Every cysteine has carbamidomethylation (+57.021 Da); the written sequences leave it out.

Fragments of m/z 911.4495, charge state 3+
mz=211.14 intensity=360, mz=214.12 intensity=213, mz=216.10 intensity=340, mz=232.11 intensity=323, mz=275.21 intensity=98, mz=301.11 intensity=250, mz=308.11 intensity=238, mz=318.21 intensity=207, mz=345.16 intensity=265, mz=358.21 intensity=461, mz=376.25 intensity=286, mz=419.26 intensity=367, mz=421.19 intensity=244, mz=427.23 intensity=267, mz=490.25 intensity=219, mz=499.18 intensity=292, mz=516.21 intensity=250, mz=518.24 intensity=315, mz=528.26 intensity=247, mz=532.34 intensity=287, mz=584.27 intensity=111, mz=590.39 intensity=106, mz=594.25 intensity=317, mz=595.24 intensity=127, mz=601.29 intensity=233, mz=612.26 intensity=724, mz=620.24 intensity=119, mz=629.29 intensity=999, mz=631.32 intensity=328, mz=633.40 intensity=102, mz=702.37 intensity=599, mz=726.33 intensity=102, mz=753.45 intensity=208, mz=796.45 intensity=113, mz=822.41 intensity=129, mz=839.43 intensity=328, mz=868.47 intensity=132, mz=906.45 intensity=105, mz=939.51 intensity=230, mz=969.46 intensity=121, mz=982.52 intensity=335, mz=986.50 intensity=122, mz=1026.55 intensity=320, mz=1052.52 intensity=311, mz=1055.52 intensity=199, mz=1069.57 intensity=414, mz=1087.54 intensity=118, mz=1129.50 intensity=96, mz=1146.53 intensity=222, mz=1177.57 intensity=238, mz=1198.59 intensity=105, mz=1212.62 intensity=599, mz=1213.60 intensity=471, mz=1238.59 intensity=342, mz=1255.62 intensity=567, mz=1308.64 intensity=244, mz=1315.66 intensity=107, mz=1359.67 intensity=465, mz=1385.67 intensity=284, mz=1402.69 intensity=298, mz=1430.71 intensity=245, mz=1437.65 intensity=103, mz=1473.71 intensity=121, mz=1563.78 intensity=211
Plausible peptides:
- TNEGNIPIFCLAFGESADYTLTK(+43.01)K (good, 90%)
Molecular formula: C121H186N30O40S
Precursor mass error: +3.8 ppm
Matched intensity: 56%
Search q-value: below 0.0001
Source protein: Uncharacterized protein (DPMN_117771, A0A9D4JPL9)
Protein positions: 403-426
Taxon: Dreissena polymorpha
Precursor neutral mass: 2731.327 Da
Residues the ladder does not order: T1-N2, E3-N5, E15-S16, A17-D18, K23-K24
Ion assignments: 318.21 -> y2, 419.26 -> y3, 532.34 -> y4, 633.40 -> y5, 796.45 -> y6, 982.52 -> y8, 1198.59 -> y10, 1255.62 -> y11, 1402.69 -> y12, 1473.71 -> y13, 1052.52 -> y18^2, 216.10 -> b2, 516.21 -> b5, 629.29 -> b6, 726.33 -> b7, 839.43 -> b8, 986.50 -> b9, 1146.53 -> b10, 1238.59 -> y11-NH3, 1385.67 -> y12-NH3, 499.18 -> b5-NH3, 612.26 -> b6-NH3, 969.46 -> b9-NH3, 1129.50 -> b10-NH3, 601.29 -> a6, 211.14 -> IP internal, 301.11 -> NEG internal, 308.11 -> FC internal, 345.16 -> CLA internal, 358.21 -> PIF internal, 421.19 -> IFC internal, 518.24 -> PIFC internal, 631.32 -> PIFCL internal

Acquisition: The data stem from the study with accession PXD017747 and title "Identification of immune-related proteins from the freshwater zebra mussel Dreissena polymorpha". Sample source (organism): Dreissena polymorpha. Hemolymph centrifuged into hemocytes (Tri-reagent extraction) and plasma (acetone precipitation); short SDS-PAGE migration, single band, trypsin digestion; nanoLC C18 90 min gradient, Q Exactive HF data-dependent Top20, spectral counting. Proteins were subjected to digestion with trypsin. Spectra from Q Exactive HF.